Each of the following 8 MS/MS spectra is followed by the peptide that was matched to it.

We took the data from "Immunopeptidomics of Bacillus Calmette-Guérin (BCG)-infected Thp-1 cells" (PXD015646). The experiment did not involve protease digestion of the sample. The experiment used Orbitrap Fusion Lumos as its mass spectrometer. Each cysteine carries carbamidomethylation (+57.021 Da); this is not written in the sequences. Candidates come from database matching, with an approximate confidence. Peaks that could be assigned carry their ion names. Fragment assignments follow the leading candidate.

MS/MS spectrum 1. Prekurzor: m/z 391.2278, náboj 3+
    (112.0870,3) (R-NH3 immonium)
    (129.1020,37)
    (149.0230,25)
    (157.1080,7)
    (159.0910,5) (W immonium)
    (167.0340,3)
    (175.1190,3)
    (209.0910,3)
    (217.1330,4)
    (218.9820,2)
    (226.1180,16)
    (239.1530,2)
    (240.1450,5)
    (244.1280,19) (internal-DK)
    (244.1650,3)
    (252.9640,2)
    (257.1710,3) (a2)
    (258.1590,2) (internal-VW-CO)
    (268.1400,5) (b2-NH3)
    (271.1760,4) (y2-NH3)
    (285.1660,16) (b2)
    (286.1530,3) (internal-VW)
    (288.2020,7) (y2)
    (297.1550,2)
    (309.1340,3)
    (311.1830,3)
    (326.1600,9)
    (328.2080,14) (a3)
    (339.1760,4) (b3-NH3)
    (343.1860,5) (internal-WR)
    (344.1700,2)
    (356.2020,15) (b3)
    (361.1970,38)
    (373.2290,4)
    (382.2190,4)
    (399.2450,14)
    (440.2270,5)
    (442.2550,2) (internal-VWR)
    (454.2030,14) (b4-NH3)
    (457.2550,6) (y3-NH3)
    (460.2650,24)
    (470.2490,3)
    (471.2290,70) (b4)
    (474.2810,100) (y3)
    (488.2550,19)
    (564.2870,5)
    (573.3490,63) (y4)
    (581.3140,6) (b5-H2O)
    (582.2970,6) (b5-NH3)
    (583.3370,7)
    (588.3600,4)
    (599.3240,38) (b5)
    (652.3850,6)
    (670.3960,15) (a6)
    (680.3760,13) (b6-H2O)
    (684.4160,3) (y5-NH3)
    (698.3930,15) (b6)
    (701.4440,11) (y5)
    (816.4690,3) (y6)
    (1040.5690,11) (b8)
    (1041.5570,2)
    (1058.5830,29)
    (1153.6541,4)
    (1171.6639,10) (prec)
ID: RQADKVWRL
How sure: 99%
Modifications: none
Measured neutral mass: 1170.662 Da

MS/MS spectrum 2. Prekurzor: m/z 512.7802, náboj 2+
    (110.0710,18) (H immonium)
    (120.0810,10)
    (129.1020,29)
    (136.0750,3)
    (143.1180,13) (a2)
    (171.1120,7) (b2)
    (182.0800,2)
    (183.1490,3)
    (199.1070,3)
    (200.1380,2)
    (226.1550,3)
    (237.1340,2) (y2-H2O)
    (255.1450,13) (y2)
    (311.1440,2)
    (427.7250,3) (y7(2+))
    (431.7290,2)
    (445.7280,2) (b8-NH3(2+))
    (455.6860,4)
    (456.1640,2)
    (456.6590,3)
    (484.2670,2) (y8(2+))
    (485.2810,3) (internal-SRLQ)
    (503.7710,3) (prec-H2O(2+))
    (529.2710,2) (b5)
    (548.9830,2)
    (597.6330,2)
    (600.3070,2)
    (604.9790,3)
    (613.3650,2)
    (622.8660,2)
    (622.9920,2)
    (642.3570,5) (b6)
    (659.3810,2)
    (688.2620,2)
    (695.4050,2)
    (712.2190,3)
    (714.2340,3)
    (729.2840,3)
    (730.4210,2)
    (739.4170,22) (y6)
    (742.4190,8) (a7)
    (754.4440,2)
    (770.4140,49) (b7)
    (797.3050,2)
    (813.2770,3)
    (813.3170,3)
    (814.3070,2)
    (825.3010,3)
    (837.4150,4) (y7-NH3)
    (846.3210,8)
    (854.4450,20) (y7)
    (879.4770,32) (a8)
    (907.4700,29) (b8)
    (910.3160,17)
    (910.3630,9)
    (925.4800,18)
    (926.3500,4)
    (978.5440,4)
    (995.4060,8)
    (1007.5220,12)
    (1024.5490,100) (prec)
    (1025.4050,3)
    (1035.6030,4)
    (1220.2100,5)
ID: GLDSRLQHV
How sure: 99%
Modifications: none
Protein match: Cytoskeleton-associated protein 4 (CKAP4, Q07065)
Measured neutral mass: 1023.546 Da

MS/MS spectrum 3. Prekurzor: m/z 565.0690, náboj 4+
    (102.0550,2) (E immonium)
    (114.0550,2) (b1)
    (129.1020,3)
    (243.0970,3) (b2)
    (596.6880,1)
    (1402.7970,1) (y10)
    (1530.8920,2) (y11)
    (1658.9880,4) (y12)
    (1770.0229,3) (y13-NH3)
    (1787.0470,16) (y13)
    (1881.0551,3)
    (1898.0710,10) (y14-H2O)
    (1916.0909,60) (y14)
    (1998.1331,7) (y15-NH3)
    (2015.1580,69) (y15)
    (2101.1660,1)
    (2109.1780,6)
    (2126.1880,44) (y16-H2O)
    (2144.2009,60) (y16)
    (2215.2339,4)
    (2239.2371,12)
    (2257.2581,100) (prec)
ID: (ac)-AEVEQKKKRTFRKFTYR
How sure: 90%
Modifications: acetylation on the N-terminus
Protein match: Small ribosomal subunit protein uS19 (RPS15, P62841)
Measured neutral mass: 2256.247 Da

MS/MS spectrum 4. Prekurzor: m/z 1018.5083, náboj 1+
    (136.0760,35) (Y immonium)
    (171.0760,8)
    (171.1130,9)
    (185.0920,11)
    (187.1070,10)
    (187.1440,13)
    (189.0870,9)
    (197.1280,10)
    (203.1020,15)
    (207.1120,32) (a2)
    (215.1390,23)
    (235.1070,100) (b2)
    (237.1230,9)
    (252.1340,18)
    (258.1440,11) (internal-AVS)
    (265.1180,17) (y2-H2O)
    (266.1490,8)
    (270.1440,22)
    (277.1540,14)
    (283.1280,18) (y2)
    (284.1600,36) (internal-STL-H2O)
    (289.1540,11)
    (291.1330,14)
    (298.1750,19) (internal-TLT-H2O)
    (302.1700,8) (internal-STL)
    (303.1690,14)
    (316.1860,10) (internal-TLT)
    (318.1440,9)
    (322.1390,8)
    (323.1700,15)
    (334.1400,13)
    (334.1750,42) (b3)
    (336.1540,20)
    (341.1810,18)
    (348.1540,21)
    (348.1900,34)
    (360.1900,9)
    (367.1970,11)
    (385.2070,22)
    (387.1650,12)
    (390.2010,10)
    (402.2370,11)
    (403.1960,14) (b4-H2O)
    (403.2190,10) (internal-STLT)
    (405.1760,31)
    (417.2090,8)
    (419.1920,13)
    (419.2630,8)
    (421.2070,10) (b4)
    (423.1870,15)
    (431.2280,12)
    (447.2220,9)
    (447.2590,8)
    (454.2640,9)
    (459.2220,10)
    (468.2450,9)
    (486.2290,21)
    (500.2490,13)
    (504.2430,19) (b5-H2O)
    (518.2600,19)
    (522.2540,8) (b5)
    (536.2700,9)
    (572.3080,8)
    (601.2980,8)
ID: YAVSTLTTY
How sure: 99%
Modifications: none
Protein match: V-type proton ATPase subunit S1 (ATP6AP1, Q15904)
Measured neutral mass: 1017.501 Da

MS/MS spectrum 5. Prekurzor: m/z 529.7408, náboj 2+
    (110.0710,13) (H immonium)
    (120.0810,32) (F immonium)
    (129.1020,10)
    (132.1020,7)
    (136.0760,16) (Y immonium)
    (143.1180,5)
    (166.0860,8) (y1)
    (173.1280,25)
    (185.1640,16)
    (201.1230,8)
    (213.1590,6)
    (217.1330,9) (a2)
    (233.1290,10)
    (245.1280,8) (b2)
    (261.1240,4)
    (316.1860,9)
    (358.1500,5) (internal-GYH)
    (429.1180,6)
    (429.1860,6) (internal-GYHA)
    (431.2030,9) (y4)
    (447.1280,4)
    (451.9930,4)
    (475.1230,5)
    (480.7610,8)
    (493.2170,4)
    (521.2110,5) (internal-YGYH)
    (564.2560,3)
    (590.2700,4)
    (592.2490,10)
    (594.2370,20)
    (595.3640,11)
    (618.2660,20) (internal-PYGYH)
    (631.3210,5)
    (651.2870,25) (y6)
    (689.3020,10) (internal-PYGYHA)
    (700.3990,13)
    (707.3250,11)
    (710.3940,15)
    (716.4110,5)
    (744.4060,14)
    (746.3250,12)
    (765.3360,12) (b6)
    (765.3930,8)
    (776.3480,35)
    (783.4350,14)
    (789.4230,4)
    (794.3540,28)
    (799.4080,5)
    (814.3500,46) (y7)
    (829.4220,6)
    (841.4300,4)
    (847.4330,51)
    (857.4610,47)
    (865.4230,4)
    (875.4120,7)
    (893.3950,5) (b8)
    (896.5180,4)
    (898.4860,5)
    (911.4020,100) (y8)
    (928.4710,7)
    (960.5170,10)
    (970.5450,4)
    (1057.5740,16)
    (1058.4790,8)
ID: FPYGYHAGF
How sure: 99%
Modifications: none
Measured neutral mass: 1057.467 Da

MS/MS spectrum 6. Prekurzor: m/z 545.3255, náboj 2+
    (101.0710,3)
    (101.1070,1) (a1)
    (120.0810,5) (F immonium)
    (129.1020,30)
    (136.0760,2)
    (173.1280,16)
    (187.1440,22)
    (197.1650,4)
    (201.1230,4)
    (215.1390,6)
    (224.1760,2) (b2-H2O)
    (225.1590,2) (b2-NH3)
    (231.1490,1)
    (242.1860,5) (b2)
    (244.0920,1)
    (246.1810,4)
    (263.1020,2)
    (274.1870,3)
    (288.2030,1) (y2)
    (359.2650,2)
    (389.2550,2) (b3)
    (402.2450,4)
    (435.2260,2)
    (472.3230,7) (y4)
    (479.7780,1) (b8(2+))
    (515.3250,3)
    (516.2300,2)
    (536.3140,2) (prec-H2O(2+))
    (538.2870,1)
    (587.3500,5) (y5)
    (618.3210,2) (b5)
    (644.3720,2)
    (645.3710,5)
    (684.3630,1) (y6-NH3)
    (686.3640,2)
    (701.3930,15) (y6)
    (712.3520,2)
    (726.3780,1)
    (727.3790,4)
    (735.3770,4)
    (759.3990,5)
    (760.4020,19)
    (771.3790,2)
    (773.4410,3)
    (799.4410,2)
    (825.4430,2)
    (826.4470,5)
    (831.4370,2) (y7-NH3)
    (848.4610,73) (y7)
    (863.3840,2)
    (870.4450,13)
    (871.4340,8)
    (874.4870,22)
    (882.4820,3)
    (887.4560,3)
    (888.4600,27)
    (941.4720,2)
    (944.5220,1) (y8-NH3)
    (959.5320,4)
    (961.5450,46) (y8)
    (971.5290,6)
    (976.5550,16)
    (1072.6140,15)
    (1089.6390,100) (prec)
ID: KLFNDAIRL
How sure: 99%
Modifications: none
Measured neutral mass: 1088.636 Da

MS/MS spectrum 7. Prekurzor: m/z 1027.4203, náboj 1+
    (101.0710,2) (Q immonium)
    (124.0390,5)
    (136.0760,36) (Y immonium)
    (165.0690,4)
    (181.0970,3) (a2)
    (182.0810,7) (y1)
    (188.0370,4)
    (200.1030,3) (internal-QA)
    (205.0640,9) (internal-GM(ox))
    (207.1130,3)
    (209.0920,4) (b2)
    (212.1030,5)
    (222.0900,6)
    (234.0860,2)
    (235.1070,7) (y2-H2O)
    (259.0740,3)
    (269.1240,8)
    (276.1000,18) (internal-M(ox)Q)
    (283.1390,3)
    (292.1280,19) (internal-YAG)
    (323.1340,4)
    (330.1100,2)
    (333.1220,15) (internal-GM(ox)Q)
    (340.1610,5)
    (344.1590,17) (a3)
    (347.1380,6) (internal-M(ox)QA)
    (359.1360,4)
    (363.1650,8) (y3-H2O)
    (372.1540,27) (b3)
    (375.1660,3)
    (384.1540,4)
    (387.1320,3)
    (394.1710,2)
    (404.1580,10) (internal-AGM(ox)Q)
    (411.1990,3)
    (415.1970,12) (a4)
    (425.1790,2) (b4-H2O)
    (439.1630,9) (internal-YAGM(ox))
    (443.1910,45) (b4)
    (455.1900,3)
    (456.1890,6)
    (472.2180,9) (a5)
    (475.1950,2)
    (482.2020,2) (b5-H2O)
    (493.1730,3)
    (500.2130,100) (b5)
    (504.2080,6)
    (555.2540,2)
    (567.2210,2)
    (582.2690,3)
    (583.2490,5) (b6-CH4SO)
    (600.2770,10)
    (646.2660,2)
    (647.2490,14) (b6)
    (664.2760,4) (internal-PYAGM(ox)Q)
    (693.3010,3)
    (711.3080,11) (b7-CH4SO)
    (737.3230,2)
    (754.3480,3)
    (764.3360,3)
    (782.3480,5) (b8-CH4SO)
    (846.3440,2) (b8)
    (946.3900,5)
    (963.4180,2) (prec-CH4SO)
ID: (pyro)-QPYAGM(ox)QAY
How sure: 99%
Modifications: cyclisation to pyroglutamate on the N-terminus and oxidation on M6
Protein match: FK506-binding protein 15 (FKBP15, Q5T1M5)
Measured neutral mass: 1026.413 Da

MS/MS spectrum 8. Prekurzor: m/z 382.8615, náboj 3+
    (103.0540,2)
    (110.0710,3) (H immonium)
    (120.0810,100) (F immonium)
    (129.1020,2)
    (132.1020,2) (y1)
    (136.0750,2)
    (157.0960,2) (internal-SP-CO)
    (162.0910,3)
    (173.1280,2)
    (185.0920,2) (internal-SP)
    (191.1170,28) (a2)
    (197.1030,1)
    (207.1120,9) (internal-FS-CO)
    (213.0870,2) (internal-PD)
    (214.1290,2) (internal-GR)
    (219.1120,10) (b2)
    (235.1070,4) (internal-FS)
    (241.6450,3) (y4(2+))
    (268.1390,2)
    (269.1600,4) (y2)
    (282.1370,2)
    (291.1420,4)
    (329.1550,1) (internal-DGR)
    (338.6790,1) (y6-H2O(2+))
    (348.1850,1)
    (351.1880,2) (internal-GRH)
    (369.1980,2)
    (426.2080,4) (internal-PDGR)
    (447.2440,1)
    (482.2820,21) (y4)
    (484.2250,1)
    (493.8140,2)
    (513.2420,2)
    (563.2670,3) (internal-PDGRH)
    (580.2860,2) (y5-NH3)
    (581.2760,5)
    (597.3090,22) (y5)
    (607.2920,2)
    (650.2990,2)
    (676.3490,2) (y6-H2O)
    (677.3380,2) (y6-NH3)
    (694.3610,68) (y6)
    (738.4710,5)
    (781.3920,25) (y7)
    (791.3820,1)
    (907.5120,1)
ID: FAFSPDGRHL
How sure: 99%
Modifications: none
Protein match: Dystrophia myotonica WD repeat-containing protein (DMWD, Q09019)
Measured neutral mass: 1145.563 Da